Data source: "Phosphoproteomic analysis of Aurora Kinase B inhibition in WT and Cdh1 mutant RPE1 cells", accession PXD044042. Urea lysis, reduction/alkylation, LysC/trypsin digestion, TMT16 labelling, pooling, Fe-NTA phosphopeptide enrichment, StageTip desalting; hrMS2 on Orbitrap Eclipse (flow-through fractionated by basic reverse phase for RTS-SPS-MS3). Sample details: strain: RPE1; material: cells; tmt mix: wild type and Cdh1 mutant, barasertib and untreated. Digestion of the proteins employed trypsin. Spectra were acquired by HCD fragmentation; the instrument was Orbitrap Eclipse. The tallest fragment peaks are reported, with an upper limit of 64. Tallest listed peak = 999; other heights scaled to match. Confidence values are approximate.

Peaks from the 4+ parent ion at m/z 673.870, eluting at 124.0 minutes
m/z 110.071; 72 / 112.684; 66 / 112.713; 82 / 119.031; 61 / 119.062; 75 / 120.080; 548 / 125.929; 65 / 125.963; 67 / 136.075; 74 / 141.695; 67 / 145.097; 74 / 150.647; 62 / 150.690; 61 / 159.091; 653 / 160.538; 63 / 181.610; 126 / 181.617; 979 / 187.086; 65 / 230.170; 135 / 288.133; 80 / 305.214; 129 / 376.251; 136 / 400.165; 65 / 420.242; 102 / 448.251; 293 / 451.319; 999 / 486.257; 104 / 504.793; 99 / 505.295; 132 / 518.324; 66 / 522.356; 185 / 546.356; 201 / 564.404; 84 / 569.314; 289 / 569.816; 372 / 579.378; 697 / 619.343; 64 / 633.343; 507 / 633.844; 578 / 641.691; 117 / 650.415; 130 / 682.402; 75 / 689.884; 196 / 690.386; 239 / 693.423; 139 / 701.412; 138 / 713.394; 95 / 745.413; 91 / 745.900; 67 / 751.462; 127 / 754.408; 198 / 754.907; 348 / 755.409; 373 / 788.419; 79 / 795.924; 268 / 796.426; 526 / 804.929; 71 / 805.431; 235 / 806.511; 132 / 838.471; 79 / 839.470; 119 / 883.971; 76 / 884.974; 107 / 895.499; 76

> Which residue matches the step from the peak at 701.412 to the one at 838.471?
It works out to 137.059, which fits histidine (H) (residue mass 137.059).

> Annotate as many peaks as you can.
- 451.319: y1
- 522.356: y2
- 579.378: y3
- 650.415: y4
- 751.462: y5
- 376.251: b1
- 701.412: b4
- 838.471: b5
- 895.499: b6
- 448.251: b6(2+)
- 504.793: b7(2+)
- 569.314: b8(2+)
- 633.343: b9(2+)
- 689.884: b10(2+)
- 754.408: b11(2+)
- 804.929: b12(2+)
- 745.900: b11-NH3(2+)
- 795.924: b12-H2O(2+)
- 288.133: internal-TW
- 110.071: H immonium
- 120.080: F immonium
- 159.091: W immonium
- 305.214: whole tag
- 569.816: b8(2+) M+1
- 633.844: b9(2+) M+1
- 690.386: b10(2+) M+1
- 754.907: b11(2+) M+1
- 755.409: b11(2+) M+2

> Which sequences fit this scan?
[TMTpro]-APIDHGLEQLETWFTAGAK[TMTpro], very high, 99%

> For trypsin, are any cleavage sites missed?
No, none.